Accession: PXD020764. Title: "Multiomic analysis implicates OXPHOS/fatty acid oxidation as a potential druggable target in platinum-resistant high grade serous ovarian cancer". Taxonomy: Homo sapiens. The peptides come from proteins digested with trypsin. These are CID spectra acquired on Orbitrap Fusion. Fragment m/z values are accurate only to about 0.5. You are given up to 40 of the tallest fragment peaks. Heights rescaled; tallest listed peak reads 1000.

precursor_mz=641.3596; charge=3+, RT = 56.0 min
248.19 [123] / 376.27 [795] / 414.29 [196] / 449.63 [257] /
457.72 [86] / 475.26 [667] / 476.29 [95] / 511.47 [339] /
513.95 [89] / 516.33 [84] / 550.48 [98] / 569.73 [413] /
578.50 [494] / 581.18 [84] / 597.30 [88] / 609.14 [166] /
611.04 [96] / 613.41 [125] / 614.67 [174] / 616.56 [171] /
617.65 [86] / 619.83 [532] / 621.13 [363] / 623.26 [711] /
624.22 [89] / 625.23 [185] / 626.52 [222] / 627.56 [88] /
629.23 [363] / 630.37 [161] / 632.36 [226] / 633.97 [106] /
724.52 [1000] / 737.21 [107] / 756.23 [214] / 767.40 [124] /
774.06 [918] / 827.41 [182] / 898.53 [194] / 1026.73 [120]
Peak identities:
724.52,b10²⁺
774.06,b11²⁺
376.27,y1
475.26,y2
578.50,b8²⁺
449.63,b6²⁺
414.29,b5²⁺
898.53,b6
827.41,b5
767.40,y4
633.97,b9-H2O²⁺
476.29,y2 13C
513.95,b7²⁺
Suggested sequence: (+229.16)-ENLK(+42.01)AAQEEYVK(+229.16)
Posterior probability: 99%
Elemental formula: C80[13C]8H142N18[15N]2O27 | Calculated mass: 1921.0562 Da | Precursor error: +0.4 ppm | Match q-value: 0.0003 | From protein: Fructose-bisphosphate aldolase A (ALDOA, P04075) | Neutral mass: 1921.057 Da | Order not shown by the fragments: E1-A5, E9-Y10